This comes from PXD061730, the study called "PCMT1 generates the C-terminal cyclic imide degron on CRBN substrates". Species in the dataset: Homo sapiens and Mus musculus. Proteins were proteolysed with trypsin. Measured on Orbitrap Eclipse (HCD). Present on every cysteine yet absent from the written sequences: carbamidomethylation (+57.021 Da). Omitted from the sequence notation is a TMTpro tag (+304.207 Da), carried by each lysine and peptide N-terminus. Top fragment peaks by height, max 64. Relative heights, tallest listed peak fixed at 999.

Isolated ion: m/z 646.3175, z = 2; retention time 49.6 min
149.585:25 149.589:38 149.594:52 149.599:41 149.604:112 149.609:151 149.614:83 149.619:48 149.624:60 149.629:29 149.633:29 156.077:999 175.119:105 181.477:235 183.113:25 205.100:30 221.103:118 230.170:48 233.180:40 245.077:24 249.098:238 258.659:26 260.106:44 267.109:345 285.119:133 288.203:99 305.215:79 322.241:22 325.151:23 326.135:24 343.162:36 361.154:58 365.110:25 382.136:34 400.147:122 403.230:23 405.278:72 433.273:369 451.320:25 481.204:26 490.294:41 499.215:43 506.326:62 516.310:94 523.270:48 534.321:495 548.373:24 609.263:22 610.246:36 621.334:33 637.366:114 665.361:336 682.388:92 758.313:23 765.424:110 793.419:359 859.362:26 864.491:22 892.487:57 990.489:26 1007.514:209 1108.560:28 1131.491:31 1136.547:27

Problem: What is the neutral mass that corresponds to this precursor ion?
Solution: Mass (neutral) 1290.620 Da, computed as (m/z − 1.00728) × 2.

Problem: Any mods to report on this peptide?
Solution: Modifications to report: none.

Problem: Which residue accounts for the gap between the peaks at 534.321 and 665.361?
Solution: The match is methionine (M): gap 131.040, residue mass 131.040.

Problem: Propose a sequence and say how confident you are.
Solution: QTMQVDEH (almost certain, 99%)

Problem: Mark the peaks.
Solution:
m/z 156.08: y1
m/z 245.08: int. DE
m/z 260.11: int. MQ
m/z 267.11: y2-H2O
m/z 285.12: y2
m/z 305.22: tag ion
m/z 343.16: int. QVD
m/z 361.15: int. TMQ
m/z 382.14: y3-H2O
m/z 400.15: y3
m/z 405.28: a1
m/z 433.27: b1
m/z 481.20: y4-H2O
m/z 499.22: y4
m/z 506.33: a2
m/z 516.31: b2-H2O
m/z 534.32: b2
m/z 609.26: y5-H2O
m/z 610.25: y5-NH3
m/z 637.37: a3
m/z 665.36: b3
m/z 758.31: y6
m/z 765.42: a4
m/z 793.42: b4
m/z 859.36: y7
m/z 864.49: a5
m/z 892.49: b5
m/z 990.49: b6-NH3
m/z 1007.51: b6
m/z 1108.56: a7
m/z 1136.55: b7

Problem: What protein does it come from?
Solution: 3-ketoacyl-CoA thiolase, mitochondrial (ACAA2, P42765, Homo sapiens), residues 215 to 222; it is shared, with other genes numbering 1.

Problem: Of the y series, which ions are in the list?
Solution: y1, y2, y3, y4, y6 and y7.

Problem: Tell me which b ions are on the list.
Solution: b1, b2, b3, b4, b5, b6 and b7.